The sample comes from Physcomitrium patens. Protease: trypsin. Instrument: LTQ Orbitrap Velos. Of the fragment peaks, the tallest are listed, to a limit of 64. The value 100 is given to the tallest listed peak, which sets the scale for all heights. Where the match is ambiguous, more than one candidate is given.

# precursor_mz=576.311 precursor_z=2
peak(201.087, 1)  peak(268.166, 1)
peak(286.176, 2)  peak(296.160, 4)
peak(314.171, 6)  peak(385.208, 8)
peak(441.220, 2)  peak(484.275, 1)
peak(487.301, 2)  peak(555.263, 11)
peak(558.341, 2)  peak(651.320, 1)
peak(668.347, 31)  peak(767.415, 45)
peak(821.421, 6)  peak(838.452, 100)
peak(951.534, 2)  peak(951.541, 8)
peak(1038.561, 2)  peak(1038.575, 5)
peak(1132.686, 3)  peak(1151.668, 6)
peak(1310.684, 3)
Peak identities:
441.220,y3+ +HER
555.263,y4+ +N
668.347,y5+ +L
767.415,y6+ +V
838.452,y7+ +A
951.534,y8+ +I
1038.575,y9+ +S
201.087,b2+ +(+42.01)-AS
314.171,b3+ +I
385.208,b4+ +A
484.275,b5+ +V
651.320,y5-NH3+
821.421,y7-NH3+
296.160,b3-H2O+
286.176,a3+
Best hit: (+42.01)-ASIAVLNHER, almost certain, 99%
PTMs: acetylation on the N-terminus; Chemical formula: C49H82N16O16; Theoretical neutral mass: 1150.6095 Da; Intensity explained: 89%; Bond coverage: 7 of 9; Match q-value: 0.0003